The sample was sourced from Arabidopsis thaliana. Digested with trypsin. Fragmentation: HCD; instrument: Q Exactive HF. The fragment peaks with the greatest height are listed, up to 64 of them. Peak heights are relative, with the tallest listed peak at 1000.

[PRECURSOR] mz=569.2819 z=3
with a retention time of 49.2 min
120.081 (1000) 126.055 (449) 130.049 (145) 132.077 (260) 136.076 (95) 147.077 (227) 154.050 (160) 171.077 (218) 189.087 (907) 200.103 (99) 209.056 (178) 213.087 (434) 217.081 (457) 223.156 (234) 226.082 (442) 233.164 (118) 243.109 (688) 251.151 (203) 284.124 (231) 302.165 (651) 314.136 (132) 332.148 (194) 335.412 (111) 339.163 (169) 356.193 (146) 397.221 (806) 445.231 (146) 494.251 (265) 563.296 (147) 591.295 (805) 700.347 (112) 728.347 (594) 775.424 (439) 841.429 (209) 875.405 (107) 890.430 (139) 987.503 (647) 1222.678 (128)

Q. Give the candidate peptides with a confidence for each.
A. SENQLFPDAIGHHIQ (confident)

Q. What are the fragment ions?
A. 147.077 [y1], 397.221 [y3], 591.295 [y5], 775.424 [y7], 890.430 [y8], 987.503 [y9], 494.251 [y9²⁺], 217.081 [b2], 130.049 [y1-NH3], 189.087 [a2], 213.087 [internal-PD], 223.156 [internal-HI-CO], 243.109 [internal-NQ], 251.151 [internal-HI], 284.124 [internal-PDA], 332.148 [internal-GHH], 356.193 [internal-NQL], 445.231 [internal-IGHH], 120.081 [imm. F]

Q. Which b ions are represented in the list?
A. b2.